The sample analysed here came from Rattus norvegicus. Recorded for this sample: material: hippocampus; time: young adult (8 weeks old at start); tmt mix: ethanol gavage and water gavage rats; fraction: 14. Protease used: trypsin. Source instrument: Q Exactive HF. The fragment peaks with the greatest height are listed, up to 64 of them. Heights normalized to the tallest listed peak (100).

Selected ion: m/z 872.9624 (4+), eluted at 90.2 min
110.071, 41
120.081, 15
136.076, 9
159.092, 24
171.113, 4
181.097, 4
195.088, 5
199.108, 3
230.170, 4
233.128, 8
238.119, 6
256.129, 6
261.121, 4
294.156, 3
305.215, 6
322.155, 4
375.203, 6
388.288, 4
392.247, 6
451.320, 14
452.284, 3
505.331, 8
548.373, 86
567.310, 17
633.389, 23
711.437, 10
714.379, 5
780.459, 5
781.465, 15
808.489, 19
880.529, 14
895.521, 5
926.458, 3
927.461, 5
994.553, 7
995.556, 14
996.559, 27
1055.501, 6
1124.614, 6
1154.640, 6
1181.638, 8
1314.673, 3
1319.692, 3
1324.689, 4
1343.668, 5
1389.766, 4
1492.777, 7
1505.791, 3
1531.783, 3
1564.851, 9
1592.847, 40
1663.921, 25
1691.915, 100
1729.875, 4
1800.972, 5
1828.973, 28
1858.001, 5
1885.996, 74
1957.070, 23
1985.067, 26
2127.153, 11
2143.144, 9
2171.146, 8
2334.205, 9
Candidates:
1. (+304.21)-FDFPDELRPAVVHGVWYFNSPYPK(+304.21) - 99%
Mods: a TMTpro tag on the N-terminus and a TMTpro tag on K24
Molecular formula: C156[13C]14H240N34[15N]4O41
Calculated monoisotopic mass: 3487.8214 Da
Precursor mass error: -0.3 ppm
Measured neutral mass: 3487.820 Da
Peak identities:
- 548.373: y2
- 110.071: imm(H)
- 159.092: imm(W)
- 808.489: y4
- 567.310: b2
- 120.081: imm(F)
- 451.320: y1
- 711.437: y3
- 136.076: imm(Y)
- 1492.777: b10
- 305.215: tag ion
- 1055.501: b6
- 895.521: y5
- 714.379: b3
- 1324.689: b8
- 1319.692: y8
- 926.458: b5
- 294.156: internal-VHG
- 452.284: b1